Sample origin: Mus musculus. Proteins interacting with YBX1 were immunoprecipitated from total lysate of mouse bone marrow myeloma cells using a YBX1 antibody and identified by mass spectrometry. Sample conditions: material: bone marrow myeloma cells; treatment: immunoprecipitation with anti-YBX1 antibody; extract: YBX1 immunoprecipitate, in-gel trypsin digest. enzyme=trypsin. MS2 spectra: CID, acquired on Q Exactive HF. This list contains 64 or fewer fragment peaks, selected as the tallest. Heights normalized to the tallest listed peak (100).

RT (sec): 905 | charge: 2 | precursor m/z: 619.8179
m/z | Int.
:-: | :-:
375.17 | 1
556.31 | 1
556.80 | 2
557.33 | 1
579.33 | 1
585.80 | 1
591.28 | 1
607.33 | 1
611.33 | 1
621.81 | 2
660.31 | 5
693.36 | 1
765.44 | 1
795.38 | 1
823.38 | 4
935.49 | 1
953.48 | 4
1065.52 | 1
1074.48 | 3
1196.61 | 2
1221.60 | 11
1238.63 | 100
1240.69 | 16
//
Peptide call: REPYNYLQR
Confidence in the match: 90%
Mods: none
Chemical formula: C55H83N17O16
Mass error: +0.7 ppm
Matched intensity: 71%
Bonds covered: 3 of 8
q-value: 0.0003
Organism: Mus musculus
Order not fixed by the main ion series: R1-E2, P3-N5, L7-R9
Annotation: 579.33 is y4, 660.31 is b5, 795.38 is a6, 823.38 is b6, 953.48 is y7, 1238.63 is parent